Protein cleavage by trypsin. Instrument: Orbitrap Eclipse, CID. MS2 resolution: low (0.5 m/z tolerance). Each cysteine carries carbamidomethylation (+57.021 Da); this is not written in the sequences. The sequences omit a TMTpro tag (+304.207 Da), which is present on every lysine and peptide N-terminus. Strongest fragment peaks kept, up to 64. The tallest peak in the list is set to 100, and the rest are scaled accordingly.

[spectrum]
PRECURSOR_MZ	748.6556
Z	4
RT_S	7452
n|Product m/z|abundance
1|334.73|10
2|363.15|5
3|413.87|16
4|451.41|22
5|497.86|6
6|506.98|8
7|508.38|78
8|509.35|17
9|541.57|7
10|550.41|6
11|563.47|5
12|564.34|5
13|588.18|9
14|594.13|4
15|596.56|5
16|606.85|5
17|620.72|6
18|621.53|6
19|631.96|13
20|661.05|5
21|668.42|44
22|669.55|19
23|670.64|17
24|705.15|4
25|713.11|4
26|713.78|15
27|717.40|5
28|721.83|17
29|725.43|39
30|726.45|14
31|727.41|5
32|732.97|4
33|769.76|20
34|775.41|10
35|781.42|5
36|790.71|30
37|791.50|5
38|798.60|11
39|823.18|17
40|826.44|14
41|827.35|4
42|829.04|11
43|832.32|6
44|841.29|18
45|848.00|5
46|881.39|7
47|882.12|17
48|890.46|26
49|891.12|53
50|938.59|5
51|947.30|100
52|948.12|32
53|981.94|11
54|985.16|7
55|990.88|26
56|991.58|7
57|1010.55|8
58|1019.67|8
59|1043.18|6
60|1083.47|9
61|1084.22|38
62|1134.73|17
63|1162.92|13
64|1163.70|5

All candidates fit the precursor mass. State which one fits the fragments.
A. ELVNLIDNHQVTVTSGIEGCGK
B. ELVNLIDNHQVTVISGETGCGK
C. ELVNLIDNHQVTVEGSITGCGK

B, namely ELVNLIDNHQVTVISGETGCGK.

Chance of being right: 99%
Identified fragments:
  451.41 y1
  508.38 y2
  668.42 y3
  334.73 y3++
  725.43 y4
  826.44 y5
  413.87 y5++
  506.98 y7++
  550.41 y8++
  606.85 y9++
  790.71 b11++
  841.29 b12++
  890.46 b13++
  947.30 b14++
  990.88 b15++
  1083.47 b17++
  1162.92 b19++
  781.42 b11-H2O++
  509.35 y2 iso1
  669.55 y3 iso1
  726.45 y4 iso1
  827.35 y5 iso1